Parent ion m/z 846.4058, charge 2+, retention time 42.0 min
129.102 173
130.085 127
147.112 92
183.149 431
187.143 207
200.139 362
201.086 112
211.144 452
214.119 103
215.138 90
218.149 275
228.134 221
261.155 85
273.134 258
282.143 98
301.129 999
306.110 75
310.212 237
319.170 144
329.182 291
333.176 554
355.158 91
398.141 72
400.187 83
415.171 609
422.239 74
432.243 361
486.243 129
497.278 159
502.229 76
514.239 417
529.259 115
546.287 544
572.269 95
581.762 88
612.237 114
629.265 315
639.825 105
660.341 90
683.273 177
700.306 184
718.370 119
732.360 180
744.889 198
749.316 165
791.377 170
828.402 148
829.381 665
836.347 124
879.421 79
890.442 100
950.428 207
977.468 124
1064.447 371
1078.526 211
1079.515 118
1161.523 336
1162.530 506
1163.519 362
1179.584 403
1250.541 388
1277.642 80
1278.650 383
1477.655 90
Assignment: TINISVNNSPSMN[+0.9840]GSR
Estimated confidence: probable
Chemical formula: C67H114N22O27S | Theoretical neutral mass: 1690.7944 Da | Error: +1.5 ppm | Intensity explained: 15% | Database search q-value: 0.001 | Measured neutral mass: 1690.797 Da | Order not shown by the fragments: T1-I2, P10-N13, G14-R16
Ions assigned: 1250.54 y12+ | 1064.45 y10+ | 1163.52 y11+ | 329.18 b3+ | 187.14 a2+ | 749.32 y7+ | 319.17 y3+ | 836.35 y8+ | 215.14 b2+ | 1477.66 y14+

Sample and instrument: The origin of the sample is Maribacter sp. MAR_2009_72. Sample details: strain: MAR_2009_72 (DSM 29384); material: cells; medium: HaHa_100V with 0.3 g/L casamino acids; treatment: galactose; dose: 2 g/L; time: harvest at OD600 0.25. Peptides were produced with trypsin as the protease. The measurements used Q Exactive HF as the mass spectrometer and HCD for fragmentation.